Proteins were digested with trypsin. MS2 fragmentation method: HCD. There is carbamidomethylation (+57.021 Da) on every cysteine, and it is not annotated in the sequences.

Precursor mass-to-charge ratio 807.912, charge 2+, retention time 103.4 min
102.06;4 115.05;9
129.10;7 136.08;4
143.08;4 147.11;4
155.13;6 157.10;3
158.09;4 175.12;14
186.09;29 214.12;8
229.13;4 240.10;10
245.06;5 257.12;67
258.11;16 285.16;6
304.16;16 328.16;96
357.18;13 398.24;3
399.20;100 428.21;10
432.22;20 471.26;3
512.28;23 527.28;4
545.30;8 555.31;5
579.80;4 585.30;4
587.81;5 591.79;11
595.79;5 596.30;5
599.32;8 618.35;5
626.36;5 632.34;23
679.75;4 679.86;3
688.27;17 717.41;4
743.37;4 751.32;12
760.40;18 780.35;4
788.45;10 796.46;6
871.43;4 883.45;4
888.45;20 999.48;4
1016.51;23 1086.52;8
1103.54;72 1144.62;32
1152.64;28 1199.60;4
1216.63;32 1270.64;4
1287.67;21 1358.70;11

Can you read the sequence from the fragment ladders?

The precursor, m/z 807.912 with charge state 2+, has neutral mass 1613.809 Da.

Series: y; read from: C-terminus; start: water plus a proton (19.018):
y1 175.12: +156.10 = R
y2 304.16: +129.04 = E
y3 432.22: +128.06 = Q
y4 545.30: +113.08 = L/I
y5 632.34: +87.04 = S
y6 760.40: +128.06 = Q
y7 888.45: +128.05 = Q
y8 1016.51: +128.06 = Q
y9 1103.54: +87.03 = S
y10 1216.63: +113.09 = L/I
y11 1287.67: +71.04 = A
y12 1358.70: +71.03 = A
End of the y ladder to MH+: 256.12 = tentatively Q + Q

The b ions, taken from the N-terminus, build up from a proton (1.007):
b(n) 115.05: +114.04 = tentatively N, or G + G
b(n) 186.09: +71.04 = A
b(n) 257.12: +71.03 = A
b(n) 328.16: +71.04 = A
b(n) 399.20: +71.04 = A
b(n) 512.28: +113.08 = L/I
b(n) 599.32: +87.04 = S

Combined: (114.04 Da)AAAALSQQQSLQER. These steps give only the mass of each gap. Leu and Ile weigh the same, so both are written L.

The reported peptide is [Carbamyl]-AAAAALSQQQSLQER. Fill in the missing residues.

[Carbamyl]-A accounts for the 114.04 gap (calc. 114.043).
The peptide's calculated mass is 1613.812 Da.

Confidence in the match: near certain, 99%
Marked peaks:
399.20  b5+
328.16  b4+
1103.54  y9+
257.12  b3+
1216.63  y10+
186.09  b2+
1016.51  y8+
632.34  y5+
512.28  b6+
1287.67  y11+
432.22  y3+
888.45  y7+
760.40  y6+
258.11  internal QE
304.16  y2+
175.12  y1+
1358.70  y12+
240.10  internal QE-H2O
115.05  b1+
545.30  y4+
1086.52  y9-NH3+
599.32  b7+
214.12  internal AAA
285.16  internal AAAA
871.43  y7-NH3+
102.06  immonium E
143.08  internal AA
999.48  y8-NH3+
743.37  y6-NH3+
158.09  a2+
1199.60  y10-NH3+
1270.64  y11-NH3+
229.13  a3+
679.86  y12++